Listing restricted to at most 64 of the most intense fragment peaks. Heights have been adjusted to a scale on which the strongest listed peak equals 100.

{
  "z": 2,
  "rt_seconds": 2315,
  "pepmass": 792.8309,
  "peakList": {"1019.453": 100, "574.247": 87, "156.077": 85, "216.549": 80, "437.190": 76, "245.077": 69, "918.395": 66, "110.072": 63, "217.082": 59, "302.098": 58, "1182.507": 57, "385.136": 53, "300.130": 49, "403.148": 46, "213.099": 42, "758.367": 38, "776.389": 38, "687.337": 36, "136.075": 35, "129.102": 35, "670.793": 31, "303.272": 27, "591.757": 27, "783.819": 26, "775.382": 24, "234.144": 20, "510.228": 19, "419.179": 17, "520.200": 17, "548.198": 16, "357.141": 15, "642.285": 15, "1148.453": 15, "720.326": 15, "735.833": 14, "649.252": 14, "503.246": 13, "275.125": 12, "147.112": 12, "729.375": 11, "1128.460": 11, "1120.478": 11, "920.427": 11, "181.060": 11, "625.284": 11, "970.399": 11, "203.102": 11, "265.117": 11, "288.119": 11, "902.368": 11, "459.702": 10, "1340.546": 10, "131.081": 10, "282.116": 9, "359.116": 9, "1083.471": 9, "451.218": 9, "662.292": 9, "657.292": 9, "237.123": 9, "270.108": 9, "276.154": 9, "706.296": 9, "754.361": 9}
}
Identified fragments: 110.07 (immonium H) | 136.08 (immonium Y) | 156.08 (y1) | 213.10 (y2) | 217.08 (a2) | 237.12 (TY-CO internal) | 245.08 (b2) | 265.12 (TY internal) | 270.11 (EGT-H2O internal) | 275.13 (HH internal) | 282.12 (y3-H2O) | 288.12 (EGT internal) | 300.13 (y3) | 302.10 (b3) | 385.14 (b4-H2O) | 403.15 (b4) | 419.18 (y4-H2O) | 437.19 (y4) | 459.70 (y8 2+) | 510.23 (y9 2+) | 548.20 (b5-H2O) | 574.25 (y5) | 591.76 (y10 2+) | 642.29 (y11 2+) | 649.25 (b6-H2O) | 670.79 (y12 2+) | 687.34 (y6) | 706.30 (b13-H2O 2+) | 758.37 (y7) | 783.82 (p-H2O 2+) | 918.40 (y8) | 1019.45 (y9) | 1120.48 (a10) | 1148.45 (b10) | 1182.51 (y10)
Peptide: DEGTYTC[Carbamidomethyl]ALHHSGH (99%)
Modified residues: carbamidomethylation on C7
Elemental formula: C65H93N21O24S
Calculated mass: 1583.6423 Da
Matched intensity: 73%
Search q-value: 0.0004
Protein match: Thy-1 membrane glycoprotein (THY1, P04216)
Protein positions: 98-111

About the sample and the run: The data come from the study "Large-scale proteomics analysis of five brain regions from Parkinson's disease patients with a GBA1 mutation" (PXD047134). The biological material was derived from Homo sapiens. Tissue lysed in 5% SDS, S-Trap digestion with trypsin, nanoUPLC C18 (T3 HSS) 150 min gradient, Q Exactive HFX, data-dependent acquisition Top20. The sample: material: brain tissue; clinical group: idiopathic Parkinson's disease. The proteins were cleaved with trypsin. The peptide ions were fragmented by HCD.